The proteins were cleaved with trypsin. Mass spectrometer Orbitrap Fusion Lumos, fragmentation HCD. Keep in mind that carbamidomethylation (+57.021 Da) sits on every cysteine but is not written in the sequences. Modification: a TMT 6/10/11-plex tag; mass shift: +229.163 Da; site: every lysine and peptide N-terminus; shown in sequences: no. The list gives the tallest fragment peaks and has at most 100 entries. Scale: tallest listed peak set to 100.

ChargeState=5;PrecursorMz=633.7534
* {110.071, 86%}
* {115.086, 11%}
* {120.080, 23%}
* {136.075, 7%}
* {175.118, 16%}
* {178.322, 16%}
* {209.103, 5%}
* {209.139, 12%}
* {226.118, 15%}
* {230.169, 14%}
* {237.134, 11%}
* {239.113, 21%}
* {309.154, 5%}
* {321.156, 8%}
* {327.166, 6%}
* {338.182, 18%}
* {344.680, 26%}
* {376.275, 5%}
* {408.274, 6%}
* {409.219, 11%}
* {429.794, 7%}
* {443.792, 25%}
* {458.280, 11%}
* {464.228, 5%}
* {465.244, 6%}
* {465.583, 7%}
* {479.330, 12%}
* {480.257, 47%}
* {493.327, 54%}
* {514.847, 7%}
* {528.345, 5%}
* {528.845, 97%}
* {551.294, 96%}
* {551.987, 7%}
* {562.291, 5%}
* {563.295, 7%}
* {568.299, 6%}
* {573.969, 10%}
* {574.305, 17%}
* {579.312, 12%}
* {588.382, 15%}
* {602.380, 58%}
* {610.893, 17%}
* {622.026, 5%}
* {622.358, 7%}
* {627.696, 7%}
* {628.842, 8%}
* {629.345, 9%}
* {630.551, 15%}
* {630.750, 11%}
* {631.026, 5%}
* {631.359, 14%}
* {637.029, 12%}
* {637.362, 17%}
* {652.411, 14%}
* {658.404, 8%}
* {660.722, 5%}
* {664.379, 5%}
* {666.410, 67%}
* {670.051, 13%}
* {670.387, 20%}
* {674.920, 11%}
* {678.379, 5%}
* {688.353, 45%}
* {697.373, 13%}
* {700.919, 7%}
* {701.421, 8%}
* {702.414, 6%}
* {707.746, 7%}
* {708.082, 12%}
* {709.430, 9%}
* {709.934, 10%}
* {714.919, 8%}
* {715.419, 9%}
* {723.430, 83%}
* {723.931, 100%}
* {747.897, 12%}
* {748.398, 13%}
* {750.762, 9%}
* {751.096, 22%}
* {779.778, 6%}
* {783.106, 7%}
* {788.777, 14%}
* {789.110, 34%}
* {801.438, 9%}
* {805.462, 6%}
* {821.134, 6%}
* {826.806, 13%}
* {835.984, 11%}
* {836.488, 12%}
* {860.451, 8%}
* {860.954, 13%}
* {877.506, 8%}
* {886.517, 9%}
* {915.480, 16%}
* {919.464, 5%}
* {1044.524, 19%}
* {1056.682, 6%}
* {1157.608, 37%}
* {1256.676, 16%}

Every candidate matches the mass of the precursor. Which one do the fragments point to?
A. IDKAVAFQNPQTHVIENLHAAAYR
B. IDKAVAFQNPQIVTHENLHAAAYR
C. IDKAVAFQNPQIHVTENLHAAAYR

Select A (IDKAVAFQNPQTHVIENLHAAAYR). Ion matches (b and y): 34 for A, 26 for B and 26 for C.

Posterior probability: 99%
Peak identities:
110.071 → Imm-H
120.080 → Imm-F
136.075 → Imm-Y
175.118 → y1
209.103 → internal HA
209.139 → internal HV-CO
226.118 → internal PQ
230.169 → tag ion
237.134 → internal HV
239.113 → internal TH
309.154 → internal PQT-H2O
321.156 → y2-NH3
327.166 → internal PQT
338.182 → y2
344.680 → y6++
408.274 → b3++
409.219 → y3
443.792 → b4++
458.280 → b2
464.228 → internal PQTH
480.257 → y4
493.327 → b5++
528.845 → b6++
551.294 → y5
563.295 → internal PQTHV
573.969 → y15+++
574.305 → y15+++ 13C
579.312 → y10++
602.380 → b7++
628.842 → y11++
629.345 → y11++ 13C
637.029 → b13+++
637.362 → b13+++ 13C
666.410 → b8++
670.051 → b14+++
670.387 → b14+++ 13C
688.353 → y6
697.373 → y12++
707.746 → b15+++
708.082 → b15+++ 13C
714.919 → b9-NH3++
715.419 → b9-NH3++ 13C
723.430 → b9++
723.931 → b9++ 13C
747.897 → y13++
748.398 → y13++ 13C
750.762 → b16+++
751.096 → b16+++ 13C
788.777 → b17+++
789.110 → b17+++ 13C
801.438 → y7
835.984 → b11++
836.488 → b11++ 13C
860.451 → y15++
860.954 → y15++ 13C
877.506 → b12-H2O++
886.517 → b12++
915.480 → y8
1044.524 → y9
1056.682 → b6
1157.608 → y10
1256.676 → y11